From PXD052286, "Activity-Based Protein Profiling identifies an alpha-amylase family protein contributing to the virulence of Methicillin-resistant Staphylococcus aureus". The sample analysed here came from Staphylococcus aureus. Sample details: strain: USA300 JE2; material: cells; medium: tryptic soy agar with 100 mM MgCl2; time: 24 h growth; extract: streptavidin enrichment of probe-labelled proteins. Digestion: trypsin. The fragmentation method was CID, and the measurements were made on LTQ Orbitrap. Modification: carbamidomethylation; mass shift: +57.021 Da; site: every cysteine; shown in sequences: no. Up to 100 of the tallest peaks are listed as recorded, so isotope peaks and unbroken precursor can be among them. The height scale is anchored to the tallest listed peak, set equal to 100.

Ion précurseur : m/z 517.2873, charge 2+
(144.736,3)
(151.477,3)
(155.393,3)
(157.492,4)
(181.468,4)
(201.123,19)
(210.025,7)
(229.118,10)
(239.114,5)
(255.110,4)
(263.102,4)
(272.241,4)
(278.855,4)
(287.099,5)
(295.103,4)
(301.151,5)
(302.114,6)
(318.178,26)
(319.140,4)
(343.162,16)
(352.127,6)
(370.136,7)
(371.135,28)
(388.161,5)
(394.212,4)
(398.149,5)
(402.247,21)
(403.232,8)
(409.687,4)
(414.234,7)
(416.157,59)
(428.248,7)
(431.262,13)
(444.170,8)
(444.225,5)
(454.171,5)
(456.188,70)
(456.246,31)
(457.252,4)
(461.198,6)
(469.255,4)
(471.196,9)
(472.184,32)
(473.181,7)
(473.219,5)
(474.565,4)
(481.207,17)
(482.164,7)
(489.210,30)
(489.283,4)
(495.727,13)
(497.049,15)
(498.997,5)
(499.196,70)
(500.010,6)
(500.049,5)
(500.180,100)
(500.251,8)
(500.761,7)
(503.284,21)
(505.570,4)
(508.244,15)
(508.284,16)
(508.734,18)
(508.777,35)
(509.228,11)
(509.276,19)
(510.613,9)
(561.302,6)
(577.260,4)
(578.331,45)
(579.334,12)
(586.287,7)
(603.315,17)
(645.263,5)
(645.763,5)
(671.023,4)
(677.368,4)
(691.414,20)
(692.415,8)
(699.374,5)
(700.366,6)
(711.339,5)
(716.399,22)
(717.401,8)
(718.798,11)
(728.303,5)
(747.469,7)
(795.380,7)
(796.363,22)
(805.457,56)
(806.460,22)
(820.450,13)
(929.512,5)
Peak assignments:
201.123 a2
229.118 b2
301.151 y3-NH3
318.178 y3
343.162 b3
403.232 y7²⁺
414.234 y4-NH3
428.248 a4
431.262 y4
456.246 b4
457.252 b4 M+1
508.284 p-H2O²⁺
508.777 p-NH3²⁺
509.276 p-NH3²⁺ M+1
561.302 y5-NH3
578.331 y5
579.334 y5 M+1
586.287 b5-NH3
603.315 b5
691.414 y6
692.415 y6 M+1
699.374 b6-NH3
716.399 b6
717.401 b6 M+1
805.457 y7
806.460 y7 M+1
Candidate peptides: {"DLNLFLGNK": "99%"}
Modifications: none
Molecular formula: C47H76N12O14
Precursor error: -0.3 ppm
Explained intensity: 35%
Bonds covered: 5 of 8
Neutral mass: 1032.560 Da
Order taken from the database: D1-L2, G7-K9